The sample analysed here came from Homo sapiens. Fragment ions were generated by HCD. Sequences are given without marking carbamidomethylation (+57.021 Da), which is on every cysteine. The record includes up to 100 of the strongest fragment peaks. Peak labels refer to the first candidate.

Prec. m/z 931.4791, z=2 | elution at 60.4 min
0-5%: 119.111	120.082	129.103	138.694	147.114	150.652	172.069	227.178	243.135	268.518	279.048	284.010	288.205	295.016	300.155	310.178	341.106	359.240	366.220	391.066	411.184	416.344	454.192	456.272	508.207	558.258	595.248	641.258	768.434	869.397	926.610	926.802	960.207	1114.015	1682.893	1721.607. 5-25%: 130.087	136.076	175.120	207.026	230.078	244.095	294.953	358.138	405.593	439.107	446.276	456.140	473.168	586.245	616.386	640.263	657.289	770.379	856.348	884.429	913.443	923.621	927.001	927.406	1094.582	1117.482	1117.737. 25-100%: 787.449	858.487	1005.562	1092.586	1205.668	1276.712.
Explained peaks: y11 1092.586, y12 1205.668, y9 858.487, y8 787.449, y13 1276.712, y10 1005.562, b6-NH3 640.263, b4 473.168, b6 657.289, y4 446.276, b3 358.138, b5 586.245, y1 175.120, b2 230.078, b4-NH3 456.140, y6 616.386, int. QD 244.095, b7 770.379, imm. F 120.082, y2 288.205, a5 558.258, y3 359.240, int. DLA 300.155
Call: DNQDLAISFAGNGLSALR
Probability: 0.99
PTMs: none
Mass error: +5.7 ppm
Explained intensity: 65%
Bond coverage: 14 of 17
Taxon: Homo sapiens
Neutral mass: 1860.944 Da
Residues the ladder does not order: D1-N2, G11-N12, G13-L14